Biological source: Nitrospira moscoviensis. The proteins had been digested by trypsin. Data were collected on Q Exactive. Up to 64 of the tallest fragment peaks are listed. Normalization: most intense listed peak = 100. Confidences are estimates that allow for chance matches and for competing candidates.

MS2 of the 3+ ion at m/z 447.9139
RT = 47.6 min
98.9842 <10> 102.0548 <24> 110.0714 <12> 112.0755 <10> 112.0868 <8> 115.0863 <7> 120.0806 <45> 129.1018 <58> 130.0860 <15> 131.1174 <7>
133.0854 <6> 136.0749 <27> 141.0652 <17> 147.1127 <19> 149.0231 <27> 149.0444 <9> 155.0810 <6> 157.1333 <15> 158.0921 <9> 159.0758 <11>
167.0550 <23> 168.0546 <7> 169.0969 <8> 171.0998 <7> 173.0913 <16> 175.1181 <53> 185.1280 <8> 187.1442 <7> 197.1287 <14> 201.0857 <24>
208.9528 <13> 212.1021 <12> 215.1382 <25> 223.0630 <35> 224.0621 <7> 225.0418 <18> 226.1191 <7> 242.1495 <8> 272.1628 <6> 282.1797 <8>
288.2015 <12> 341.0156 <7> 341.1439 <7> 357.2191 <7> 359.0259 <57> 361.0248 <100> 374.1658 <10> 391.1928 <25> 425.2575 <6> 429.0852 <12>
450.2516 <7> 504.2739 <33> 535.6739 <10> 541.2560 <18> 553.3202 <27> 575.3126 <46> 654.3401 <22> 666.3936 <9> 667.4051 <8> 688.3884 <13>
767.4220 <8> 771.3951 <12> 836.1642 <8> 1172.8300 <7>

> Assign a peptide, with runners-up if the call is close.
KDEPALLALSER (99%)

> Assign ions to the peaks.
175.1181 y1 +R, 391.1928 y3 +SE, 504.2739 y4 +L, 575.3126 y5 +A, 688.3884 y6 +L, 541.2560 b5, 654.3401 b6 +L, 767.4220 b7 +L, 158.0921 y1-NH3, 374.1658 y3-NH3, 226.1191 b2-H2O, 282.1797 internal-PAL, 102.0548 immonium E, 112.0868 immonium R-NH3

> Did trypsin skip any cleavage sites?
Yes: after K1 (1 in all).

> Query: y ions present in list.
y1, y3, y4, y5 and y6.

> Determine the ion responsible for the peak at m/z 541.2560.
m/z 541.2560 corresponds to b5, i.e. the first 5 residues (KDEPA), charge 1+.